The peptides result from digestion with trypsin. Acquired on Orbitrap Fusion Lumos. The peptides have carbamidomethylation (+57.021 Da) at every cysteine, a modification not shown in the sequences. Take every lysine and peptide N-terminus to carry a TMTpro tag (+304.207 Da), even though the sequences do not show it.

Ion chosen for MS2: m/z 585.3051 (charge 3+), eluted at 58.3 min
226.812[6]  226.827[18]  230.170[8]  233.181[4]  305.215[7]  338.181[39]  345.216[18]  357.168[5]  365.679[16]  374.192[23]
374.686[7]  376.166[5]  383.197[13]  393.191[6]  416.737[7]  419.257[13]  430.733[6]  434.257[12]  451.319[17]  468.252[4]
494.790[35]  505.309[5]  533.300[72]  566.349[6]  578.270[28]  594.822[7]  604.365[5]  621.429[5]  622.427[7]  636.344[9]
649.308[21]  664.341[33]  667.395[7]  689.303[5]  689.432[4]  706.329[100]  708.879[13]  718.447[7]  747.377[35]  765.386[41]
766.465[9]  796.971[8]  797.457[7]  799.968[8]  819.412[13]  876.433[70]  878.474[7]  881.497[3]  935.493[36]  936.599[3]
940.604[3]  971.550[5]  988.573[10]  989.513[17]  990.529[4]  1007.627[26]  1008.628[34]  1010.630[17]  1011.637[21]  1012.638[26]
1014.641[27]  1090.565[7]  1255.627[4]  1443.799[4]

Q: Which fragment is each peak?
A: 393.191 y3; 578.270 y5; 649.308 y6; 706.329 y7; 819.412 y8; 876.433 y9; 989.513 y10; 1090.565 y11; 419.257 b1; 533.300 b2; 664.341 b3; 765.386 b4; 878.474 b5; 935.493 b6; 376.166 y3-NH3; 689.303 y7-NH3; 747.377 b4-H2O; 505.309 a2; 636.344 a3; 305.215 intact tag

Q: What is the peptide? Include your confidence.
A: NNMTIGIGAGQMSR, firm

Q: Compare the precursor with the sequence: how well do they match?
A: Error -0.1 ppm vs. calculated m/z 585.3051.

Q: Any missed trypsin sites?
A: No site was missed.

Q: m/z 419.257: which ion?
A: The signal at m/z 419.257 corresponds to b1, namely the first residue (N), charge 1+.